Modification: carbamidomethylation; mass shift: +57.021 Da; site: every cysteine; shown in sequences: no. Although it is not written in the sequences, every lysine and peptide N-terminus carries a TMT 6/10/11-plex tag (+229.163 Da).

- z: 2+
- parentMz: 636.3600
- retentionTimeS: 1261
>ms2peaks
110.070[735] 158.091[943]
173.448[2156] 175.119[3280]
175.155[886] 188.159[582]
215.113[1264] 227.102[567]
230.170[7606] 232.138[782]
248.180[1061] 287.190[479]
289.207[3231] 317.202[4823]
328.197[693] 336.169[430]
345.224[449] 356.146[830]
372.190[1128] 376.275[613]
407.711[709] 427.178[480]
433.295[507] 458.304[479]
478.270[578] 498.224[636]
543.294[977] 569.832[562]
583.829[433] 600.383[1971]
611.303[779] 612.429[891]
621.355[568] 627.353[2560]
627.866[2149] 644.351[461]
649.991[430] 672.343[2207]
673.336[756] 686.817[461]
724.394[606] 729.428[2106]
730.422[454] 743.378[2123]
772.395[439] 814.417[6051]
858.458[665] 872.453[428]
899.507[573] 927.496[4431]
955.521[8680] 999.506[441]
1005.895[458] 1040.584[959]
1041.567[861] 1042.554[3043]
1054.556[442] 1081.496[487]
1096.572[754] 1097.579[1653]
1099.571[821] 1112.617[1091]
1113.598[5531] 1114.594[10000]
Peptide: SPEEAALIGR - 99%
Modified residues: only the fixed ones
Precursor mass error: -2.3 ppm
Intensity explained: 57%
Bond coverage: 9 of 9
Precursor neutral mass: 1270.705 Da
Order taken from the database: none
Fragment matches: 158.09 (y1-NH3) | 175.12 (y1) | 215.11 (y2-NH3) | 227.10 (int. PE) | 230.17 (cleaved tag) | 232.14 (y2) | 289.21 (a1) | 317.20 (b1) | 328.20 (y3-NH3) | 345.22 (y3) | 356.15 (int. PEE) | 458.30 (y4) | 478.27 (y9(2+)) | 543.29 (b3) | 600.38 (y6) | 611.30 (int. PEEAAL) | 627.35 (prec-H2O(2+)) | 672.34 (b4) | 729.43 (y7) | 743.38 (b5) | 814.42 (b6) | 858.46 (y8) | 899.51 (a7) | 927.50 (b7) | 955.52 (y9) | 1040.58 (b8)

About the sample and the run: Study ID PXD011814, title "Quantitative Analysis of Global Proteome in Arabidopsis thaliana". The biological source of the sample is Arabidopsis thaliana. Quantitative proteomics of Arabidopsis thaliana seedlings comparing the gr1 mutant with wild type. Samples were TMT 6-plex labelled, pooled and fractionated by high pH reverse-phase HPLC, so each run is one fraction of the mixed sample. Sample details: material: seedling. The proteins had been digested by trypsin. The mass spectrometer used was Q Exactive, with HCD as the fragmentation method.